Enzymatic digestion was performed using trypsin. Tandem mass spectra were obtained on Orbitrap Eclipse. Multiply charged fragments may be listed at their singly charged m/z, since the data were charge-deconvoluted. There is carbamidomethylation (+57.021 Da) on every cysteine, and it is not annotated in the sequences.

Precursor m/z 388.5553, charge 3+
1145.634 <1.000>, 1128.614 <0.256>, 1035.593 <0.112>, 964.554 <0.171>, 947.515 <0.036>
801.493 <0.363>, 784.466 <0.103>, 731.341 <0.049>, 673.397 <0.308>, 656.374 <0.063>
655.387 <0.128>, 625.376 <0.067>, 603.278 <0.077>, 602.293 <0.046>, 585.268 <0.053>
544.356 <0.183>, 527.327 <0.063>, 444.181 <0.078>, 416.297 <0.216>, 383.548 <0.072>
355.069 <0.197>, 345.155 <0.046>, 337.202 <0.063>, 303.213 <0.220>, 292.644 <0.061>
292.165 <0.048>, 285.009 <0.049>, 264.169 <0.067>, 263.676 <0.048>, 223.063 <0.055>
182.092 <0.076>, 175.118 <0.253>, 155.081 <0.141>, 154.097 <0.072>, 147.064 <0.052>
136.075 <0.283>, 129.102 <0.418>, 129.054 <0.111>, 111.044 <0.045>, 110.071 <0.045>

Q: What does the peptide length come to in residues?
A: 9 amino acid residues.

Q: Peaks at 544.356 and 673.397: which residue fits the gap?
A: The residue mass of glutamate (E) is 129.043, which matches the gap of 129.041.

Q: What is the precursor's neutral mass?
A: The expression (m/z − 1.00728) × 3 evaluates to 1162.644 Da.

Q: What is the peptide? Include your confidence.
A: QAYKEQIKR (0.99)

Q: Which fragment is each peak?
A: 136.075 [immonium Y]; 175.118 [y1]; 182.092 [b2-H2O]; 264.169 [y4-NH3++]; 292.165 [int YK]; 303.213 [y2]; 337.202 [y5++]; 345.155 [b3-H2O]; 416.297 [y3]; 527.327 [y4-NH3]; 544.356 [y4]; 602.293 [b5-H2O]; 603.278 [b5-NH3]; 655.387 [y5-H2O]; 656.374 [y5-NH3]; 673.397 [y5]; 731.341 [b6-NH3]; 784.466 [y6-NH3]; 801.493 [y6]; 964.554 [y7]; 1035.593 [y8]

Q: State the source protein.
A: DBIRD complex subunit ZNF326 (ZNF326, Q5BKZ1), residues 435 to 443.

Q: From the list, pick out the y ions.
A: y1, y2, y3, y4, y5, y6, y7 and y8.